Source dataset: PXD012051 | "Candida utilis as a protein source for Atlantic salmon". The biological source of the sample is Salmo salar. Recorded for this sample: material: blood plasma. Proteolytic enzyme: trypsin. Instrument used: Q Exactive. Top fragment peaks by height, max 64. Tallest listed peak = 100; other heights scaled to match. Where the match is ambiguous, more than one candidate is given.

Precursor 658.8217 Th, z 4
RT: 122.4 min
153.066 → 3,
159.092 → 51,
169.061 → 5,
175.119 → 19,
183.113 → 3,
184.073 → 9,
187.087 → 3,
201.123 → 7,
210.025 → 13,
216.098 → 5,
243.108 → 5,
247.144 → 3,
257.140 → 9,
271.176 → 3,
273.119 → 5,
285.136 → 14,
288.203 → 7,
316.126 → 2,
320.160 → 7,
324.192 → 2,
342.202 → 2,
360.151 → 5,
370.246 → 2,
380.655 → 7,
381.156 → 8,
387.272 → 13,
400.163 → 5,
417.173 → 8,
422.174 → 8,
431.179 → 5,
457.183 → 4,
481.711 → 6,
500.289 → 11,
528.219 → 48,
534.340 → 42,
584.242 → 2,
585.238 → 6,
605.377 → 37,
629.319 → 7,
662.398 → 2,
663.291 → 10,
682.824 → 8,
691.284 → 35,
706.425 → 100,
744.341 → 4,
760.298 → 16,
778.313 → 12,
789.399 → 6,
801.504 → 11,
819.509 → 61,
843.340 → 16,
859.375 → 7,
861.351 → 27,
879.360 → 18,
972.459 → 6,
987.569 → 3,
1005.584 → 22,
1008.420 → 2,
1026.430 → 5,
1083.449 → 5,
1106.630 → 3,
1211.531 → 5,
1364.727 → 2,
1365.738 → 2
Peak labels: 175.119 y1 +R; 288.203 y2 +L; 387.272 y3 +V; 534.340 y4 +F; 605.377 y5 +A; 706.425 y6 +T; 819.509 y7 +L; 1005.584 y8 +W; 1106.630 y9 +T; 1364.727 y12 +SGN; 285.136 b2 +HF; 400.163 b3 +D; 457.183 b4 +G; 528.219 b5 +A; 691.284 b6 +Y; 778.313 b7 +S; 879.360 b8 +T; 1026.430 b9 +F; 1083.449 b10 +G; 271.176 y2-NH3; 370.246 y3-NH3; 801.504 y7-H2O; 987.569 y8-H2O; 760.298 b7-H2O; 380.655 b7-H2O++; 861.351 b8-H2O; 431.179 b8-H2O++; 1008.420 b9-H2O; 257.140 a2; 663.291 a6; 216.098 int NT; 243.108 int GQG; 247.144 int FV; 273.119 int QGS; 316.126 int GSGN; 320.160 int TAF; 360.151 int SGNT; 159.092 W immonium; 1365.738 y12 isotope
Peptide call: HFDGAYSTFGQGSGNTWLTAFVLR [confident]
Calculated monoisotopic mass: 2631.2506 Da | Precursor mass error: +2.7 ppm | Matched intensity: 80% | Stretches of unproven order: H1-F2, Q11-G12, S13-N15